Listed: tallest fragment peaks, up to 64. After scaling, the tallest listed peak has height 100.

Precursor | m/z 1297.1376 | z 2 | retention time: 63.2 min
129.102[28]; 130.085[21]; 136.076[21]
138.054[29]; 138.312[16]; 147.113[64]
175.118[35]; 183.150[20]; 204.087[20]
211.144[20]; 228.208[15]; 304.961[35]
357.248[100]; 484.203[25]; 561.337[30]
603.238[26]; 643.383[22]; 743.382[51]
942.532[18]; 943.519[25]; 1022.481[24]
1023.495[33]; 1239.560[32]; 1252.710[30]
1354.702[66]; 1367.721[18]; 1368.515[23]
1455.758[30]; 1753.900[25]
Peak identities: y1 +K 147.113; y3 +PI 357.248; y6 +SQA 643.383; y9 +ADL 942.532; y13 1354.702; y14 +T 1455.758; b5 561.337; b9 1023.495; b11 +DT 1239.560; y1-H2O 129.102; y1-NH3 130.085; PI-CO internal 183.150; PI internal 211.144; imm. Y 136.076
Candidates, best first: {"KGIYVMESDDTPVTDADLSQAPIK": 0.90}
Precursor error: -0.9 ppm | Intensity explained: 56% | Bond coverage: 8 of 23 | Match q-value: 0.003 | Protein: Calmodulin-regulated spectrin-associated protein 1 (Camsap1, A2AHC3) | Location: 116-139 | Protein's organism: Mus musculus | Precursor neutral mass: 2592.261 Da

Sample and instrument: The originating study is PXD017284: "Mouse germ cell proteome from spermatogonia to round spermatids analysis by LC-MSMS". Sample source (organism): Mus musculus. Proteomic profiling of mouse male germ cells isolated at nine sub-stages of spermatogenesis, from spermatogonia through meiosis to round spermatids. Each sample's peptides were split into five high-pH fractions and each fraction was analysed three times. Sample details: material: male germ cells; time: round spermatids; fraction: fraction 1. Cleavage enzyme: trypsin. The spectra come from Q Exactive HF, and fragmentation was by HCD.